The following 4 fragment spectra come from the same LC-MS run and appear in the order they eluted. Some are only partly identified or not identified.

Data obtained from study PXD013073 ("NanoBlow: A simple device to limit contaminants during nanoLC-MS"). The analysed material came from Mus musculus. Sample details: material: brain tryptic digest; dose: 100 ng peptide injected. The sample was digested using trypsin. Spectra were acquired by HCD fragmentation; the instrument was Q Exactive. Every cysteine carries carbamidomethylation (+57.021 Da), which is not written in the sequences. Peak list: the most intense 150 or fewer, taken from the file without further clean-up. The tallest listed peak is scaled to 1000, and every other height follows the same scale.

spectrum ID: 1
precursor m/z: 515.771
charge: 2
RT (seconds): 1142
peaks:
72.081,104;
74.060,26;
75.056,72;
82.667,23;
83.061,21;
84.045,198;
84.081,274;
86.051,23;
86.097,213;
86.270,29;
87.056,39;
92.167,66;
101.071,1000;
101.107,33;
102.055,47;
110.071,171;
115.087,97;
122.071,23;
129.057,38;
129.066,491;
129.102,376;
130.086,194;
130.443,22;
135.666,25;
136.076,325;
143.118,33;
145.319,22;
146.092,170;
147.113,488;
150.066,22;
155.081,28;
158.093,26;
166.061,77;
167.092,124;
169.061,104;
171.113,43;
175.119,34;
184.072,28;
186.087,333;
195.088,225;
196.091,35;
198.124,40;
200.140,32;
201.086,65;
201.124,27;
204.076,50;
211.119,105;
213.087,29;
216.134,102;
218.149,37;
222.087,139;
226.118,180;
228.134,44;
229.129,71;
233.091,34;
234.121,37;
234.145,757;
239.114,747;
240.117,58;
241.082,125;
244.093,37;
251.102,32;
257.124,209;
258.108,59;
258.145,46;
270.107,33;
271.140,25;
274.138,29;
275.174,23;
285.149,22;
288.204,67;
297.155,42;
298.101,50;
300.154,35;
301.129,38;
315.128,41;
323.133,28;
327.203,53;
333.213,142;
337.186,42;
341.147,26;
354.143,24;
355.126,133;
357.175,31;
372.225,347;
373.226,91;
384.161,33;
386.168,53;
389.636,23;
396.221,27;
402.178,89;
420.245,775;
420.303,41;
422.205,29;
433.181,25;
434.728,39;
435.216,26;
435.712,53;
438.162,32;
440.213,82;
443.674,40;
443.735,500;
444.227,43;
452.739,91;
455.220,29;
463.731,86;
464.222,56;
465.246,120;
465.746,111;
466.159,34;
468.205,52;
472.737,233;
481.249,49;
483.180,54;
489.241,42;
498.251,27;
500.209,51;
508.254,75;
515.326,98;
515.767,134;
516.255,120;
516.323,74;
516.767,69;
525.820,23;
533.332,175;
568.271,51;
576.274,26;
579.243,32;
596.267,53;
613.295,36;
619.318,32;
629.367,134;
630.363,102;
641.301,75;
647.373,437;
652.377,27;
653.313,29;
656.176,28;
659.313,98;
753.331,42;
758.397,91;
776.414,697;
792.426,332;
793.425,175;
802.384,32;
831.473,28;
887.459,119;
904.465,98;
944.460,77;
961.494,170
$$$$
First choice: THYGSLPQK
How sure: firm
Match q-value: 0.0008; Taxon: Mus musculus; Neutral mass: 1029.527 Da; Residues whose order the peaks leave open: G4-L6
Peaks accounted for: 101.07 imm Q, 239.11 b2+, 147.11 y1+, 129.10 y1-H2O+, 372.23 y3+, 792.43 y7+, 136.08 imm Y, 84.08 imm K-NH3, 86.10 imm L/I, 84.05 imm Q-NH3, 130.09 y1-NH3+, 793.43 y7+ iso1, 110.07 imm H, 629.37 y6+, 515.77 prec++, 465.25 y8++, 465.75 y8++ iso1, 211.12 a2+, 659.31 b6+, 373.23 y3+ iso1, 402.18 b3+, 641.30 b6-H2O+, 240.12 b2+ iso1, 258.15 y2-NH3+, 101.11 imm K, 74.06 a1+, 275.17 y2+

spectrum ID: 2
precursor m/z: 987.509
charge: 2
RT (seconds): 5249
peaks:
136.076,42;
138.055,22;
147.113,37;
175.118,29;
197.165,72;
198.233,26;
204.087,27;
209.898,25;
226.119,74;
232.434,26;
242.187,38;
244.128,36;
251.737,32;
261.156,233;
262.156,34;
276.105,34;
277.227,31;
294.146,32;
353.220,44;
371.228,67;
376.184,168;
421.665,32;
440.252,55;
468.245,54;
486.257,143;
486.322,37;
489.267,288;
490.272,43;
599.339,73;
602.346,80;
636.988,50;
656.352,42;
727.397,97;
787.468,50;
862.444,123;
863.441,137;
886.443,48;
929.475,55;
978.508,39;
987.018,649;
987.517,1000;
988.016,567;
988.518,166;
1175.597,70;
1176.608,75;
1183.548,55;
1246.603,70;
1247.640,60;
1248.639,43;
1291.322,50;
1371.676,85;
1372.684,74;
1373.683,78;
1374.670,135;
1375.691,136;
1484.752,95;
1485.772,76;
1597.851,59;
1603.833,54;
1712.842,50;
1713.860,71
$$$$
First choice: KIEDLGAAMEEALILDNK picked at isotope +1
How sure: good
Taxon: Mus musculus; Neutral mass: 1973.003 Da (M+1 peak); Residues whose order the peaks leave open: K1-I2, E10-L13
Peaks accounted for: 987.52 prec++ iso1, 987.02 prec++, 988.02 prec++ iso2, 489.27 y4+, 261.16 y2+, 376.18 y3+, 988.52 prec++ iso3, 486.26 b4+, 727.40 b7+, 1484.75 b14+, 1371.68 b13+, 602.35 y5+, 1373.68 b13+ iso2, 1176.61 y10+ iso1, 1372.68 b13+ iso1, 599.34 b5+, 1175.60 y10+, 371.23 b3+, 1597.85 b15+, 929.48 b9+, 468.25 b4-H2O+, 353.22 b3-H2O+, 490.27 y4+ iso1, 656.35 b6+, 978.51 prec-NH3++, 242.19 b2+, 147.11 y1+, 244.13 y2-NH3+

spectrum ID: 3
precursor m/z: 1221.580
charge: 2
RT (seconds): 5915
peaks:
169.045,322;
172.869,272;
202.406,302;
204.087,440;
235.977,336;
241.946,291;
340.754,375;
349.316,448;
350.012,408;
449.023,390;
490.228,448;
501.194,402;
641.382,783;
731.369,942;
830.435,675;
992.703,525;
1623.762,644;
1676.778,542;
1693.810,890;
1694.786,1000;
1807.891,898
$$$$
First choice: TASEM(+15.99)VLADDN(+0.98)FSTIVAAVEEGR
How sure: fair
Neutral mass: 2441.145 Da
Peaks accounted for: 1694.79 y16+, 731.37 y7+, 1807.89 y17+, 830.44 y8+, 1623.76 y15+, 1676.78 y16-H2O+, 490.23 y4+

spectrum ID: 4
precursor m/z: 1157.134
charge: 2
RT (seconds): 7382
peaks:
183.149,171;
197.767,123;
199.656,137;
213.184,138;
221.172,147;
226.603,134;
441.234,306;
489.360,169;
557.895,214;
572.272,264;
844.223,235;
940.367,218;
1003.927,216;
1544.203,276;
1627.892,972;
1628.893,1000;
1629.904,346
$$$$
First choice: SEKLSPDAFIQVALQLAYYR picked at isotope +1
How sure: tentative
Neutral mass: 2312.253 Da (M+1 peak)
Peaks accounted for: 1628.89 b15+ iso1, 1627.89 b15+, 1629.90 b15+ iso2, 441.23 b4-NH3+, 572.27 y4+